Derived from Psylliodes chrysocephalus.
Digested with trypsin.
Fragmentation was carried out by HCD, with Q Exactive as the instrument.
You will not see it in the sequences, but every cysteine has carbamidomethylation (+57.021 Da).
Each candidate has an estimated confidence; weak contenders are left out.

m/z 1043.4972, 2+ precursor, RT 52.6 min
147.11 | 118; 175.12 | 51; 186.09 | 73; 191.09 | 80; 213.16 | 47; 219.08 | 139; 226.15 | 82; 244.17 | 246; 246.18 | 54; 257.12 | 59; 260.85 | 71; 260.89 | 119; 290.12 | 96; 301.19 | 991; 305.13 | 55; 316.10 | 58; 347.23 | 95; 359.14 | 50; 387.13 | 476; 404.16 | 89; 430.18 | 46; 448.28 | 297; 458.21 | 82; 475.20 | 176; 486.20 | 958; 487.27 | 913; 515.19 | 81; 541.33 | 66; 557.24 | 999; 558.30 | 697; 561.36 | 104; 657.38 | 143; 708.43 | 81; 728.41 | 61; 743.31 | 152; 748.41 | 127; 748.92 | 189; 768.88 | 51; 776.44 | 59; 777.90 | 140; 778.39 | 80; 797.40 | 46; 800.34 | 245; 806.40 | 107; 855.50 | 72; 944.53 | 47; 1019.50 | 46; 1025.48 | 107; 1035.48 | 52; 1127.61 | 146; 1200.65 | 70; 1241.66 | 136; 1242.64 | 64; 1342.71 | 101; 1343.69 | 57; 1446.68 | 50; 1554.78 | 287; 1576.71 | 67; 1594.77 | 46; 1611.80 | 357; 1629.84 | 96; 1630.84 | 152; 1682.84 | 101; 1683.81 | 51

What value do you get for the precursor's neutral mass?
The value is 2084.980 Da, the product of (m/z − 1.00728) and 2.

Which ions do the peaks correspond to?
y1 147.11; a2 191.09; b2 219.08; y2 246.18; internal ANA 257.12; b3 290.12; y3 347.23; b4-NH3 387.13; b4 404.16; y4 448.28; b5 475.20; b6-NH3 515.19; y5 561.36; y6 708.43; y14-H2O^2+ 768.88; y14^2+ 777.90; y15-H2O^2+ 797.40; y15^2+ 806.40; y7 855.50; y10 1127.61; y11 1241.66; y12 1342.71; y14 1554.78; y15-NH3 1594.77; y15 1611.80; y16 1682.84

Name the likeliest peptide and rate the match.
SMANAGPDTNGSQFFITTVK 99%